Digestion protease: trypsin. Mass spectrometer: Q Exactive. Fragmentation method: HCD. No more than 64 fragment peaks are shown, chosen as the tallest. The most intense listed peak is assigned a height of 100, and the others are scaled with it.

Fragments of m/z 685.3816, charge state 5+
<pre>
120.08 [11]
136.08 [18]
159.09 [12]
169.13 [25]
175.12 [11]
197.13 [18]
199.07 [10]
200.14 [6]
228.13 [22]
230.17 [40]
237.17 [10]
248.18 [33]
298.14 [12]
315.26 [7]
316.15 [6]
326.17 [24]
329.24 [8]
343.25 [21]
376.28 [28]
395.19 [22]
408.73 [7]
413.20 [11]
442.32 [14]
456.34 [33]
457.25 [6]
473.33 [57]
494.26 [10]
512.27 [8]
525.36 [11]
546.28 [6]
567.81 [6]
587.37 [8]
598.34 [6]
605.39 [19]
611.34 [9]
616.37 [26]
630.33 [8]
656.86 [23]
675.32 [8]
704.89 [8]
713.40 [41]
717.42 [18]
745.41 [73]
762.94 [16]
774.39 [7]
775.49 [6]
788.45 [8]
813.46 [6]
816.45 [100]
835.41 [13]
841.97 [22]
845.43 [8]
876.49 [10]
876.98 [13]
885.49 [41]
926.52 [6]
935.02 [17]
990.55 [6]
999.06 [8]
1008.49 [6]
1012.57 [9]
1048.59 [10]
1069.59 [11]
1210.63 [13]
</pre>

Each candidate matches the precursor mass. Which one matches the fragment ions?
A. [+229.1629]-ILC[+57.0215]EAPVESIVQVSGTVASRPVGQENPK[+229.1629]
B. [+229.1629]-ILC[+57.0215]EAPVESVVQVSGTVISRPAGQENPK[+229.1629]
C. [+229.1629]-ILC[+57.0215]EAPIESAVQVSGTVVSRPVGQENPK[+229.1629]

Choose B, [+229.1629]-ILC[+57.0215]EAPVESVVQVSGTVISRPAGQENPK[+229.1629]. Totals of matched b and y ions: 10 for A, 20 for B and 9 for C.

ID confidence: 99%
Peaks accounted for: 169.13 internal PV-CO; 197.13 internal PV; 200.14 internal VQ-CO; 228.13 internal VQ; 230.17 whole tag; 237.17 y2²⁺; 298.14 internal EAP; 315.26 a1; 316.15 internal VES; 326.17 internal PVE; 343.25 b1; 376.28 y1; 413.20 internal PVES; 456.34 b2; 473.33 y2; 512.27 internal PVESV; 587.37 y3; 611.34 internal PVESVV; 616.37 b3; 656.86 y10²⁺; 704.89 y11-NH3²⁺; 713.40 y11²⁺; 717.42 a4; 745.41 b4; 762.94 y12²⁺; 788.45 a5; 813.46 y13²⁺; 816.45 b5; 841.97 y14²⁺; 876.49 y15-H2O²⁺; 876.98 y15-NH3²⁺; 885.49 y15²⁺; 926.52 y16-NH3²⁺; 935.02 y16²⁺; 990.55 y17-NH3²⁺; 999.06 y17²⁺; 1012.57 b7; 1048.59 y18²⁺; 1069.59 y8; 1210.63 b9-H2O